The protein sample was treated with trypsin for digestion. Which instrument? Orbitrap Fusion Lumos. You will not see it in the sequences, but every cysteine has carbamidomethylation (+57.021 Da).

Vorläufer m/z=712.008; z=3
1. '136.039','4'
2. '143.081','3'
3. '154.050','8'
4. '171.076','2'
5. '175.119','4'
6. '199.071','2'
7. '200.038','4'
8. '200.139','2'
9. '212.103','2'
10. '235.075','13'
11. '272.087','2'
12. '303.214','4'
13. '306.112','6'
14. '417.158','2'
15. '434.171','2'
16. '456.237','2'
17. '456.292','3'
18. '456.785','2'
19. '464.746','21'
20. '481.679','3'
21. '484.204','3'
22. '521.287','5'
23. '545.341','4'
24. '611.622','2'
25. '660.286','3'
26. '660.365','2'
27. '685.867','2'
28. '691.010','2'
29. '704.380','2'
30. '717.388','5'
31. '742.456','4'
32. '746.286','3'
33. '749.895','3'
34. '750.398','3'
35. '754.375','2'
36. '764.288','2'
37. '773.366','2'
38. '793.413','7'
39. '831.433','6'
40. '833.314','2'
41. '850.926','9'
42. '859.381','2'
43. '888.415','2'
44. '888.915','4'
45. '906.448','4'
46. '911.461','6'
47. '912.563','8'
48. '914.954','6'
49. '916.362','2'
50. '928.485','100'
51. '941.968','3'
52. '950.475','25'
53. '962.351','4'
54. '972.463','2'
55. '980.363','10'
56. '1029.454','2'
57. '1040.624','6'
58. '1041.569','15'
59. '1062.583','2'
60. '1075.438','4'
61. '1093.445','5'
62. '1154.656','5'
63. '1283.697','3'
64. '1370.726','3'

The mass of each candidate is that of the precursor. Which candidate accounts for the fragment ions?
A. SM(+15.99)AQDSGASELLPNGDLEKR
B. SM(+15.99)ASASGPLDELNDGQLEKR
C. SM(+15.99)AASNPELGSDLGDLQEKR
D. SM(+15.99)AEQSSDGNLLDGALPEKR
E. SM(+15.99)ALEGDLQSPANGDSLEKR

The answer is A. Matched b and y ions per candidate: 25 for A, 7 for B, 6 for C, 6 for D and 7 for E.

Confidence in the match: 99%
Peak identities:
928.485	y8
950.475	y18^2+
464.746	y8^2+
1041.569	y9
235.075	b2
980.363	b10
850.926	y16^2+
793.413	y15^2+
914.954	y17^2+
831.433	y7
306.112	b3
911.461	y8-NH3
1093.445	b11
521.287	y9^2+
717.388	y6
1154.656	y10
962.351	b10-H2O
906.448	y17-NH3^2+
303.214	y2
545.341	y4
175.119	y1
1075.438	b11-H2O
941.968	y18-NH3^2+
1283.697	y11
750.398	y14^2+ isotope
1370.726	y12
749.895	y14^2+
1029.454	b11-CH4SO
434.171	b4
764.288	b8
171.076	b2-CH4SO
916.362	b10-CH4SO
212.103	int. PN
833.314	b9-H2O
660.365	y5
685.867	y12^2+
456.237	y8-NH3^2+